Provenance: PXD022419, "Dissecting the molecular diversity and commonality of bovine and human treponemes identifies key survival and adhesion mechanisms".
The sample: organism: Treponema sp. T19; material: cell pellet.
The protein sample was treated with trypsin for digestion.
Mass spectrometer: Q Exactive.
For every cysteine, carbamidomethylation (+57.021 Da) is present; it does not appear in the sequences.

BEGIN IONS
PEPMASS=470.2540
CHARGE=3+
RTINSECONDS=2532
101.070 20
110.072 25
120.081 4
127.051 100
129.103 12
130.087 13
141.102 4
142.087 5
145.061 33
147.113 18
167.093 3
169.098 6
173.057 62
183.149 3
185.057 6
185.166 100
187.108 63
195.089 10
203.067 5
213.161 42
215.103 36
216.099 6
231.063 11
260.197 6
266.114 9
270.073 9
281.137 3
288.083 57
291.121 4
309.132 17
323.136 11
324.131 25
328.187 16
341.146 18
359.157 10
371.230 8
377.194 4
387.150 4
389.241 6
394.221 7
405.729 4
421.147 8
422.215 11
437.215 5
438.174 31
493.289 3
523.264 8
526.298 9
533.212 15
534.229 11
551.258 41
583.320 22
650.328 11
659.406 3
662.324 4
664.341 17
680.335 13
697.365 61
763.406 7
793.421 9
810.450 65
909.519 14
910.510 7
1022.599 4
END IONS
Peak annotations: 147.113 is y1 +K, 260.197 is y2 +I, 389.241 is y3 +E, 526.298 is y4 +H, 583.320 is y5 +G, 697.365 is y6 +N, 810.450 is y7 +I, 405.729 is y7(2+), 909.519 is y8 +V, 1022.599 is y9 +L, 173.057 is b2 +GD, 288.083 is b3 +D, 387.150 is b4 +V, 129.103 is y1-H2O, 130.087 is y1-NH3, 371.230 is y3-H2O, 680.335 is y6-NH3, 793.421 is y7-NH3, 270.073 is b3-H2O, 145.061 is a2, 359.157 is a4, 309.132 is internal NGH, 324.131 is internal GHE, 328.187 is internal DVL, 422.215 is internal INGH, 437.215 is internal GHEI, 438.174 is internal NGHE, 110.072 is H immonium
Assignment: GDDVLVINGHEIK
Certainty: 0.99
Modifications: none | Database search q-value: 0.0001 | Protein match: Glyceraldehyde-3-phosphate dehydrogenase (HMPREF9195_01187, A0AA87NQA6) | Observed mass: 1407.740 Da